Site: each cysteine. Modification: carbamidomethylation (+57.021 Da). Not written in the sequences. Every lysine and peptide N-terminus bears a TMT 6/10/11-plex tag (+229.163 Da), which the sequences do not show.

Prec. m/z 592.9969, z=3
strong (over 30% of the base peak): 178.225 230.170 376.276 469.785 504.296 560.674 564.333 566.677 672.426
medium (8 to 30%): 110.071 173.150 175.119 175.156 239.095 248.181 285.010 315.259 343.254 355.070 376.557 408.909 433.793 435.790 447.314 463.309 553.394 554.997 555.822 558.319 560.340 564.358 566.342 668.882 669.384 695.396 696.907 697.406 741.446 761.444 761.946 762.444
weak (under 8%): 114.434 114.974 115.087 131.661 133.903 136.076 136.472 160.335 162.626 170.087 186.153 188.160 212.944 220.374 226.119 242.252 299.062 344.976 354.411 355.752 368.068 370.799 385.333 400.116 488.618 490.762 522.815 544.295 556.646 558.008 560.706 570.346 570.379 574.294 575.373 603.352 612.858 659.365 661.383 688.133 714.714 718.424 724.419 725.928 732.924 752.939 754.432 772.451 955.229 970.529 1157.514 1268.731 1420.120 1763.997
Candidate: LPLRNDS(ph)PQAK, confident, 99%
Modified residues: phosphorylation on S7; Molecular formula: C69[13C]8H132N19[15N]2O24P; Bond coverage: 7 of 10; Protein match: Zinc finger CCHC domain-containing protein 9 (Zcchc9, Q8R1J3); Location: 47-57; Order not fixed by the main ion series: P2-L3, R4-D6
Fragment ions: intact tag at 230.17, y1 at 376.28, y4 at 672.43, b7-98(2+) at 504.30, b6(2+) at 469.79, b1 at 343.25, p-98(3+) at 560.34, y2 at 447.31, y10-98(2+) iso1 at 669.38, y10-98(2+) at 668.88, a1 at 315.26, b3 at 553.39, y5-98 at 741.45, y3 at 575.37

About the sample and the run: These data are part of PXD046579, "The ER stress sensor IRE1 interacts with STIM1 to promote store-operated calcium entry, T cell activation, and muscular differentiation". Sample species: Mus musculus. Lysis, trypsin digestion, TMT labelling, pooling, Fe-NTA phosphopeptide enrichment; nanoLC C18 180 min gradient on Orbitrap Fusion Lumos, DDA with HCD MS2 in Orbitrap. Sample conditions: strain: mouse embryonic fibroblasts; material: cells; medium: 25 mM glucose medium; extract: Fe-NTA phosphopeptide enrichment; mixed genotypes: IRE1 knockout and IRE1 knockout with IRE1-HA re-expression. Cleaved with trypsin. These are HCD spectra acquired on Orbitrap Fusion Lumos.